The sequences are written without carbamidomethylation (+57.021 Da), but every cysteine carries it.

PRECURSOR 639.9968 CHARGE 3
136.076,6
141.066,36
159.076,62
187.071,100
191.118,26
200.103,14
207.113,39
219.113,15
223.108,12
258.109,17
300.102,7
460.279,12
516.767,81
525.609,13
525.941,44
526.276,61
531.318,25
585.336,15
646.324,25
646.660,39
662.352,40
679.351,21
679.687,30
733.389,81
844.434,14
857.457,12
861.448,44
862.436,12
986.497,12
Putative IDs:
- GEAFKPLNEAQAMAALEK (0.99)
Formula: C84H136N22O27S
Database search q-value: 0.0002
Protein's organism: Pseudomonas putida
Neutral mass: 1916.969 Da
Residues whose order the peaks leave open: G1-E2, F4-N8, A15-K18
What each peak is:
mz,ion
159.076,a(2)
187.071,b(2)
191.118,internal AF-CO
200.103,internal AQ
219.113,internal AF
258.109,b(3)
460.279,y(4)
531.318,y(5)
662.352,y(6)
733.389,y(7)
844.434,y(8)-NH3
857.457,b(8)
861.448,y(8)
986.497,b(9)

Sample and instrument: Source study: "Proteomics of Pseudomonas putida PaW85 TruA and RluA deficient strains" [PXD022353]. The sample was obtained from Pseudomonas putida KT2440. Conditions of this sample: strain: PaW85 (KT2440 isogenic); material: whole cells; genotype: truA deletion; medium: M9 glucose + casamino acids; time: mid-log phase. Cleaved with trypsin. Note that the instrument was LTQ Orbitrap XL.